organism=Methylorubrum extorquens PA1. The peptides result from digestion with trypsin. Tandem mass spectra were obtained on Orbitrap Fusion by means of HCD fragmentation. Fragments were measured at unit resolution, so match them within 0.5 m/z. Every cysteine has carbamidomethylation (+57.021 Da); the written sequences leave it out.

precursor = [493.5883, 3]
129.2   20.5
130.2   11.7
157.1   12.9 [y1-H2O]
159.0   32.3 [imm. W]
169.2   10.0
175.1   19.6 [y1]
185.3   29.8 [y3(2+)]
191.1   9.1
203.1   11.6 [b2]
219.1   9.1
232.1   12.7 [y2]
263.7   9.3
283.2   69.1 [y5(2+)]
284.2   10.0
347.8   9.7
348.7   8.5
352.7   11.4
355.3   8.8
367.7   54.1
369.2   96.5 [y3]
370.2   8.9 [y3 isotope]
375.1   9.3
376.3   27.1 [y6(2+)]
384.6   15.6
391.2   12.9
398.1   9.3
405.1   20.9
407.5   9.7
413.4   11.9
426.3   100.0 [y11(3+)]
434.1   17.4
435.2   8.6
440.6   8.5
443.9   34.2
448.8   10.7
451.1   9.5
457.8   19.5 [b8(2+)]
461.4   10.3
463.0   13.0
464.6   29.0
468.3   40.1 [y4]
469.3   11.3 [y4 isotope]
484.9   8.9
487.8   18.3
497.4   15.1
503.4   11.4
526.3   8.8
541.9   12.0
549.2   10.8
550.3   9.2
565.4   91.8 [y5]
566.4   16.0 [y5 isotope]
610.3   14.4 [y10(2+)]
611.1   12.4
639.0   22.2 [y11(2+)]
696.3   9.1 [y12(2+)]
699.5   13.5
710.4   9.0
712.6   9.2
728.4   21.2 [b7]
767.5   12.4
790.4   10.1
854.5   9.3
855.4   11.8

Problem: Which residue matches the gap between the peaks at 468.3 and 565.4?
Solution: Delta = 97.1; match: proline (P) (residue mass 97.1).

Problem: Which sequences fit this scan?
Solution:
1. SDGPKKDWPVHGR (confidence 0.99)

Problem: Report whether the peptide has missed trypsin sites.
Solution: Missed after K5 and K6; count 2.

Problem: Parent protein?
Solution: Homospermidine synthase (KEC54_11670, A0AAX3WKM8), residues 2 to 14 (not unique: other genes encoding it, 2).

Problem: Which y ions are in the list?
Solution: y1, y2, y3, y4, y5, y6, y10, y11 and y12.

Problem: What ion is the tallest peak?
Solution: m/z 426.3 corresponds to y11(3+), i.e. the last 11 residues (GPKKDWPVHGR), charge 3+.